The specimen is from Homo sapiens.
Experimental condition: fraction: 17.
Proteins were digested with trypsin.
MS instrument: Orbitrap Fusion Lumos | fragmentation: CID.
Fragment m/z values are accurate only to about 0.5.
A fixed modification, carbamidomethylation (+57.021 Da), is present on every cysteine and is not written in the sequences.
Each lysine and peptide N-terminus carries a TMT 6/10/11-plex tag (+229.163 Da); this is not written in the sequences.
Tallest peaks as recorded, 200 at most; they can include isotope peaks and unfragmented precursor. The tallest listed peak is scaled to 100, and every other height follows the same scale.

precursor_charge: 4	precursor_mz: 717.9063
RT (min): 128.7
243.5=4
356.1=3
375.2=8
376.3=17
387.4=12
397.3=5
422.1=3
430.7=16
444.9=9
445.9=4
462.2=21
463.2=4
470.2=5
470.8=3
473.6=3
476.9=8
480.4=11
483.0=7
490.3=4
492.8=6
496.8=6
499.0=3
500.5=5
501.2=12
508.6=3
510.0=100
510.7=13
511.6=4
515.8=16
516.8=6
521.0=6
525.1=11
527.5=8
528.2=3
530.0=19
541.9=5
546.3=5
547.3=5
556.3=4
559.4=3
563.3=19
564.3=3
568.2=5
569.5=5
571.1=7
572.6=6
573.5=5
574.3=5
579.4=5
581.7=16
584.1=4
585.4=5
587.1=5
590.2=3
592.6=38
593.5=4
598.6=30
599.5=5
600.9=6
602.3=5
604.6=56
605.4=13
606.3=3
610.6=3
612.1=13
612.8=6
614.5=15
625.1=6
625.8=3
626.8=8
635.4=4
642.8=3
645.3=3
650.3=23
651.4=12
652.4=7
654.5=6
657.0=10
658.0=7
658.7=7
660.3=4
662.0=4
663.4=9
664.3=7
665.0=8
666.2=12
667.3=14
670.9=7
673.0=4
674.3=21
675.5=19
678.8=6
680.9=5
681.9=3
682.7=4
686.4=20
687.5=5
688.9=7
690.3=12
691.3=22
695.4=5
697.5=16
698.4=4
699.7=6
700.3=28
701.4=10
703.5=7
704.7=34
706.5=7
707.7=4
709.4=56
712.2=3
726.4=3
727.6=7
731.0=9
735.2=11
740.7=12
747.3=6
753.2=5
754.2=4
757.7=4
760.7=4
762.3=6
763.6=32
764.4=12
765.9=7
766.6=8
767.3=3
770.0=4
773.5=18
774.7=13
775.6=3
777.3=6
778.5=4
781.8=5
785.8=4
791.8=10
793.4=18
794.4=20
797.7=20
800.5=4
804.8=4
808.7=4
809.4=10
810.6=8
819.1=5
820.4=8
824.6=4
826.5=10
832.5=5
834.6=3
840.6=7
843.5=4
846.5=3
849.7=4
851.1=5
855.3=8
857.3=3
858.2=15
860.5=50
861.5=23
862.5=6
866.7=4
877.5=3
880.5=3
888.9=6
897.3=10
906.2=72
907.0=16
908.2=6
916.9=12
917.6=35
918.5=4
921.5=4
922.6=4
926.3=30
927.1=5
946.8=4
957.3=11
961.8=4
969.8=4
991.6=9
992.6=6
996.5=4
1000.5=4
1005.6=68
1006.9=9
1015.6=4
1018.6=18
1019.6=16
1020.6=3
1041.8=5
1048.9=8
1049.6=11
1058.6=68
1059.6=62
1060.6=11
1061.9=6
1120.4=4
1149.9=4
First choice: TPVFVSPTPPPPPPPLPSALSTSSLR
P(correct): 99%
Elemental formula: C131[13C]4H215N30[15N]O37
Explained intensity: 23%
Bonds covered: 11 of 25
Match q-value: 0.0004
Taxon: Homo sapiens
Order not shown by the fragments: T1-F4, P7-T8, P14-L16, S18-L20, S24-R26
Identified fragments: 375.2 y3, 462.2 y4, 463.2 y4 M+1, 510.0 y10++, 563.3 y5, 564.3 y5 M+1, 650.3 y6, 651.4 y6 M+1, 663.4 y13++, 674.3 b4, 763.6 b13-H2O++ or y7, 773.5 b5, 860.5 b6, 861.5 b6 M+1, 906.2 y18++, 921.5 y9, 1018.6 y10, 1058.6 b8